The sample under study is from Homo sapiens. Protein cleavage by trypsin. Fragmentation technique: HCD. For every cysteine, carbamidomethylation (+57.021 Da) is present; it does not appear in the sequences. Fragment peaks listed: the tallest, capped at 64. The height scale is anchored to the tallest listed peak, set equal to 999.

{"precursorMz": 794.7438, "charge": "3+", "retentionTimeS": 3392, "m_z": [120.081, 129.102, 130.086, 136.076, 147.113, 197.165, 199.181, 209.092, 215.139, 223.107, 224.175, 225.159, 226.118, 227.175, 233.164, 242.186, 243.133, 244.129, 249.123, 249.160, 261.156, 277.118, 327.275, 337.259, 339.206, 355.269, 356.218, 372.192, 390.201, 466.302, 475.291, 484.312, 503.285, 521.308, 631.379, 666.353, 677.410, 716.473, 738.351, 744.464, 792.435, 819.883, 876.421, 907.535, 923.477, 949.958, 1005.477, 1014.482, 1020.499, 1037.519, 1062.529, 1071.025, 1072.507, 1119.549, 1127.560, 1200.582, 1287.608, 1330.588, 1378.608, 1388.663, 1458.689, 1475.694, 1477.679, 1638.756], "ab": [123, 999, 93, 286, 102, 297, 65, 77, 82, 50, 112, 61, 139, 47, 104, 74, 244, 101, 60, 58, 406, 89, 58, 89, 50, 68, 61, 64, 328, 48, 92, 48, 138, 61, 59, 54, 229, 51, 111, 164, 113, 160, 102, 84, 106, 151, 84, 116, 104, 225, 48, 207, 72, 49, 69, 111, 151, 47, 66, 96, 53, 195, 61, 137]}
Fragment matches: 129.102 [y1-H2O]; 261.156 [y2]; 390.201 [LEF internal]; 136.076 [immonium Y]; 243.133 [LE internal]; 677.410 [y5]; 1037.519 [y8]; 1071.025 [y17^2]; 1475.694 [y12]; 744.464 [b6]; 819.883 [y13^2]; 949.958 [y15^2]; 1287.608 [y10]; 503.285 [ILEF internal]; 1638.756 [y13]; 120.081 [immonium F]; 1014.482 [y16^2]; 792.435 [y6]; 224.175 [b2-H2O]; 738.351 [y12^2]; 1200.582 [y9]; 923.477 [y7]; 1020.499 [y8-NH3]; 876.421 [y14^2]; 147.113 [y1]; 244.129 [y2-NH3]; 1388.663 [y11]; 130.086 [y1-NH3]; 337.259 [b3-H2O]; 277.118 [EF internal]; 907.535 [b7]; 1005.477 [y16-H2O^2]; 215.139 [LE-CO internal]; 242.186 [b2]; 1127.560 [y18^2]; 355.269 [b3]; 199.181 [IL-CO internal]; 372.192 [LEF-H2O internal]; 225.159 [b2-NH3]; 521.308 [y4]; 356.218 [ILE internal]; 249.123 [EF-CO internal]; 631.379 [b5]; 327.275 [a3]; 716.473 [a6]; 339.206 [y5^2]; 466.302 [b4-H2O]; 484.312 [b4]; 227.175 [IL internal]
Match: KILEFLYSTSYNMDRFINK
Assignment confidence: 0.99
Not ruled out: none close
Modifications: none; Monoisotopic mass: 2381.2090 Da; Error: +0.3 ppm; Intensity explained: 84%; Bond coverage: 17 of 18; Residues the ladder does not order: F16-I17